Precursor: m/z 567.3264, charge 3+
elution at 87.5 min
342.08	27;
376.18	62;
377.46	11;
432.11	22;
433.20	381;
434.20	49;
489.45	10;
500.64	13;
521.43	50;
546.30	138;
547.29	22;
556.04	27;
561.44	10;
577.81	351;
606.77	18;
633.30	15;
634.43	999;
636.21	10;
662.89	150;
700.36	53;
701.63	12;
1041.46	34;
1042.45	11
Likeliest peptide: (+229.16)-ENNLPEDILGK(+229.16), 99%
Formula: C69[13C]8H128N16[15N]2O24; Monoisotopic mass: 1698.9558 Da; Precursor mass error: +0.9 ppm; Matched intensity: 93%; Bond coverage: 5 of 10; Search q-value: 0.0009
Peak labels: 376.18 -> y1; 433.20 -> y2; 434.20 -> y2 isotope; 521.43 -> b7²⁺; 546.30 -> y3; 547.29 -> y3 isotope; 577.81 -> b8²⁺; 634.43 -> b9²⁺; 662.89 -> b10²⁺; 700.36 -> b4; 1041.46 -> b7; 1042.45 -> b7 isotope

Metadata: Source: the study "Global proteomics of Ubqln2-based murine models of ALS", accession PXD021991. The study's record names Homo sapiens and Mus musculus. Sample details: material: hippocampus; tmt channels: Ubqln2 knockout and wild type littermates mixed; method: TMT10-plex SPS-MS3, Orbitrap Fusion; fraction: 1. Enzyme: trypsin. Fragmentation technique: CID. Fragments were measured at unit resolution, so match them within 0.5 m/z.